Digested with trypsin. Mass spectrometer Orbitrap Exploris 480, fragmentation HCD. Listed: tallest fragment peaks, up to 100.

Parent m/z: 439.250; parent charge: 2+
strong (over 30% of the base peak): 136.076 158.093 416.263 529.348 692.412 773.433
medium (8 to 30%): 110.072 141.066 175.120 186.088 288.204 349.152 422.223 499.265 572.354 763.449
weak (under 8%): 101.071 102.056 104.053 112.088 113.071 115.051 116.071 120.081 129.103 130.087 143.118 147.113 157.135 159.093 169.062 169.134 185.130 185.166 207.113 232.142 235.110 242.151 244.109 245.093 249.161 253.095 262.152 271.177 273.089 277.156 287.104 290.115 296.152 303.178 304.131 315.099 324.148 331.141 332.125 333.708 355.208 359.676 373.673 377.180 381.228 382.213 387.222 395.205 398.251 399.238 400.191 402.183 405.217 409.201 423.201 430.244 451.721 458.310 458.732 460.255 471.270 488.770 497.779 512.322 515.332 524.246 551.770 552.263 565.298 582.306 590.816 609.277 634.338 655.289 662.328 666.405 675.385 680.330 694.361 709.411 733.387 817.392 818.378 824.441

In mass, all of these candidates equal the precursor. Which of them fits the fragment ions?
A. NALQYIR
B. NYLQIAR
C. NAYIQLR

C
The matched b and y ions number 5 for A, 2 for B and 8 for C.

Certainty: very high
Peak labels: {"immonium Q": 101.071, "immonium R-NH3": 112.088, "immonium Y": 136.076, "a2": 158.093, "b2-NH3": 169.062, "y1": 175.120, "b2": 186.088, "AY-CO internal": 207.113, "AY internal": 235.110, "IQ internal": 242.151, "YI-CO internal": 249.161, "y2-NH3": 271.177, "YI internal": 277.156, "y2": 288.204, "b3-H2O": 331.141, "b3-NH3": 332.125, "b3": 349.152, "y3-H2O": 398.251, "y3-NH3": 399.238, "YIQ internal": 405.217, "y3": 416.263, "prec-H2O²⁺": 430.244, "y4-NH3": 512.322, "y4": 529.348, "y5-NH3": 675.385, "y5": 692.412, "y6": 763.449}